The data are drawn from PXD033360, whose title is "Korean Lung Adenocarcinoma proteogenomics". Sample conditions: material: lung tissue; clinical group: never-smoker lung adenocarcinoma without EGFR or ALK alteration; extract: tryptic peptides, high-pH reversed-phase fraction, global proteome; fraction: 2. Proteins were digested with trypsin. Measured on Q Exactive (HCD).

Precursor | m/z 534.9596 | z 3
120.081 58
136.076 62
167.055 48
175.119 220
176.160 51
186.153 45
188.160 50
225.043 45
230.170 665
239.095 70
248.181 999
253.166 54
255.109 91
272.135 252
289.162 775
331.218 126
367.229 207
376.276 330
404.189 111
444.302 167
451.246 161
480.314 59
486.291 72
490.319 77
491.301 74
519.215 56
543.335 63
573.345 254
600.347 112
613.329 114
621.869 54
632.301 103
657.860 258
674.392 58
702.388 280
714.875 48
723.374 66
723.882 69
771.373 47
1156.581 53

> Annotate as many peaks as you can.
175.119: y1+, 230.170: cleaved tag, 272.135: y2-NH3+, 289.162: y2+, 331.218: b1+, 404.189: y3+, 444.302: b2+, 451.246: y7++, 486.291: b6++, 519.215: y4+, 573.345: b3+, 600.347: b8++, 632.301: y5+, 657.860: b9++, 674.392: a4+, 702.388: b4+, 714.875: b10++, 771.373: y6-NH3+

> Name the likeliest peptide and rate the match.
[+229.1629]-TIEELRLDDNR
Match confidence: 85%
Lower-ranked matches: [+229.1629]-TLEELRLDDNR, 10%
Leucine and isoleucine cannot be told apart here.

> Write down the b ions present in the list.
b1, b2, b3, b4, b6, b8, b9 and b10.

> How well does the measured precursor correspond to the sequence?
Theoretical m/z 534.9598; mass error -0.4 ppm.

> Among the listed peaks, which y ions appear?
y1, y2, y3, y4, y5 and y7.